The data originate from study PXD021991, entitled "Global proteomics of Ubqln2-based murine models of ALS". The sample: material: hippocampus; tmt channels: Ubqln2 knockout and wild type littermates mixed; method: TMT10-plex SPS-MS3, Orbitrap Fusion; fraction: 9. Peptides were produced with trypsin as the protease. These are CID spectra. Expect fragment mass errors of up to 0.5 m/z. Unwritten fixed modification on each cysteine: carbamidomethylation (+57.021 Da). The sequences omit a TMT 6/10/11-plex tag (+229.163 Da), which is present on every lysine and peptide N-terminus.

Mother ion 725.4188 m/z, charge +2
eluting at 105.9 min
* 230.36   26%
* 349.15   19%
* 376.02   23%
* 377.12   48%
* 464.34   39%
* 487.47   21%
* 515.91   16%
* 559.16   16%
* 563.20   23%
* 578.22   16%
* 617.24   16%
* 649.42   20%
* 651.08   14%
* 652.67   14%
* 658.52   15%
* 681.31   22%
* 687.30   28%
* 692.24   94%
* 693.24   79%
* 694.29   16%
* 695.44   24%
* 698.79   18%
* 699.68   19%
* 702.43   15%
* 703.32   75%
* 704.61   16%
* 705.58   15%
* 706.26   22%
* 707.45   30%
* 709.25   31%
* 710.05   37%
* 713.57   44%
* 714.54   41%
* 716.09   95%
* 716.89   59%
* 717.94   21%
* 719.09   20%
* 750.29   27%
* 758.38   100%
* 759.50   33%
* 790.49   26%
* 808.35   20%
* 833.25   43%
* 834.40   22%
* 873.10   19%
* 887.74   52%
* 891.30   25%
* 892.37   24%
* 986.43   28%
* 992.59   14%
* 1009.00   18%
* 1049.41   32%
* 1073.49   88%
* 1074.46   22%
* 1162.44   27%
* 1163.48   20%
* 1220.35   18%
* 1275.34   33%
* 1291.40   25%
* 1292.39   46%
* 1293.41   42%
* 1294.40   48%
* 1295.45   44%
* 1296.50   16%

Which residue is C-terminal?
Arginine, symbol R.

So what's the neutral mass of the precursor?
1448.823 Da, obtained as 2 × (m/z − 1.00728).

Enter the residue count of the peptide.
Number of residues: 11.

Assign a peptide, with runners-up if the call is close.
- FSVEAQTGIIR (confidence 99%)

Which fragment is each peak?
758.38 = y7; 716.09 = precursor-H2O++; 692.24 = b4; 1073.49 = y10; 377.12 = b1; 464.34 = b2; 759.50 = y7 isotope; 1049.41 = b8; 986.43 = y9; 687.30 = y6; 1162.44 = b9; 891.30 = b6; 563.20 = b3; 1074.46 = y10 isotope; 1163.48 = b9 isotope; 349.15 = a1; 559.16 = y5

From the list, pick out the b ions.
b1, b2, b3, b4, b6, b8 and b9.

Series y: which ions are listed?
y5, y6, y7, y9 and y10.